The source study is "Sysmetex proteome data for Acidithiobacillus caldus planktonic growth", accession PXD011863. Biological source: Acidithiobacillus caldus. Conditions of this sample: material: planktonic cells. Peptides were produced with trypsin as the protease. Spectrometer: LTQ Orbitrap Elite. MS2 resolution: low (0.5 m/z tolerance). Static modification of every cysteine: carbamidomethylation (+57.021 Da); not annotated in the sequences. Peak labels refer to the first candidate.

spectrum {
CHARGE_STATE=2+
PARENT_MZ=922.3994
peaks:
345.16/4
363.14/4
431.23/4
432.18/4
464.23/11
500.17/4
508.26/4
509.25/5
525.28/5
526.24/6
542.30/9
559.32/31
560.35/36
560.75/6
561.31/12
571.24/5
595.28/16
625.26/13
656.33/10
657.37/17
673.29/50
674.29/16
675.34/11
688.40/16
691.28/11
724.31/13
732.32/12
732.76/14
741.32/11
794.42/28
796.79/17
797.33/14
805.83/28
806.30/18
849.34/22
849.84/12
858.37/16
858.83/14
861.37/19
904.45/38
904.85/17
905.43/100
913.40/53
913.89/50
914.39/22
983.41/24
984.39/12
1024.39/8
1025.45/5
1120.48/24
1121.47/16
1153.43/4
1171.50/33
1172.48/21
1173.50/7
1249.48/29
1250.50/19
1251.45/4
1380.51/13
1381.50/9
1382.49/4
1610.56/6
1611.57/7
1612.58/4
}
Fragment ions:
345.16 → y3-18
363.14 → y3
431.23 → y7^2
464.23 → y4
560.75 → b9^2
595.28 → y5
625.26 → b10^2
656.33 → b6-17
673.29 → b6
674.29 → b6 13C
724.31 → y6
741.32 → b12^2
805.83 → b13^2
849.34 → b14^2
861.37 → y7
913.40 → precursor-18^2
983.41 → b8
984.39 → b8 13C
1024.39 → y8
1025.45 → y8 13C
1120.48 → b9
1121.47 → b9 13C
1153.43 → y9-18
1171.50 → y9
1172.48 → y9 13C
1249.48 → b10
1250.50 → b10 13C
1380.51 → b11
1381.50 → b11 13C
1610.56 → b13
1611.57 → b13 13C
Putative peptide: TREGNDFYHEMTESK, very high, 99%
Chemical formula: C77H114N22O29S
Theoretical neutral mass: 1842.7843 Da
Precursor mass error: -0.0 ppm
Explained intensity: 47%
Backbone bonds with an ion: 9 of 14
Source protein: ATP synthase subunit beta (atpD, A0A1E7YWP9)
Stretches of unproven order: T1-D6